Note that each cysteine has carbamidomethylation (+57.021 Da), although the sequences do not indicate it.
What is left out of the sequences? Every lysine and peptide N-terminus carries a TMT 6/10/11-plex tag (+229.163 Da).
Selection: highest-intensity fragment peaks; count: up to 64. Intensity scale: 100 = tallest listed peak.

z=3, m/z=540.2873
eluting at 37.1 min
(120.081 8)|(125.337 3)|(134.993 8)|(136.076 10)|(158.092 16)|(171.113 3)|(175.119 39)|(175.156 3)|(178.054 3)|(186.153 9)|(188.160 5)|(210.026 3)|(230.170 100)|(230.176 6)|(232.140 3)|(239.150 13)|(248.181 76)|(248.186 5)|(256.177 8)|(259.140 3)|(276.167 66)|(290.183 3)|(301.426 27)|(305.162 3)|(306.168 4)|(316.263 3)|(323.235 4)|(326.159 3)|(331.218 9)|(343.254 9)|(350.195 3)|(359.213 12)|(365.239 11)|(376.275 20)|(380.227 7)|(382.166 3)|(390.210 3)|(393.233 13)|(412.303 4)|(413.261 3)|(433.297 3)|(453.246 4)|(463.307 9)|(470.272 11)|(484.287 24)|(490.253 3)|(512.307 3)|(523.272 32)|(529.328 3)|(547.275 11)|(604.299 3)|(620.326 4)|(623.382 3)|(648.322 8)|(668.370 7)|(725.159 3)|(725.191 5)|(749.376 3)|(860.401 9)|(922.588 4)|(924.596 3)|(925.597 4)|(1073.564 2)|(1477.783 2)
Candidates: {"EMGTPDVRIDTR": "99%"}
Calculated mass: 1617.8347 Da
Error: +3.3 ppm
Explained intensity: 45%
Bonds covered: 7 of 11
Order not shown by the fragments: P5-D6, V7-D10
Marked peaks:
* 158.092 = y1-NH3+
* 175.119 = y1+
* 230.170 = intact tag
* 259.140 = y2-NH3+
* 276.167 = y2+
* 331.218 = a1+
* 359.213 = b1+
* 380.227 = y6++
* 484.287 = int. DVRI
* 490.253 = b2+
* 547.275 = b3+
* 620.326 = a4+
* 648.322 = b4+
* 860.401 = b6+

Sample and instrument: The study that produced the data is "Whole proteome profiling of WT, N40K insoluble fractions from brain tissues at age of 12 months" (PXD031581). Sampled organism(s): Mus musculus. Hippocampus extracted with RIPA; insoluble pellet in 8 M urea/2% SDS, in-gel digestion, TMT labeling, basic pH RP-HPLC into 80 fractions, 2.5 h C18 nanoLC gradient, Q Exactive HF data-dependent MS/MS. The peptides come from proteins digested with trypsin. Measured on Q Exactive HF (HCD).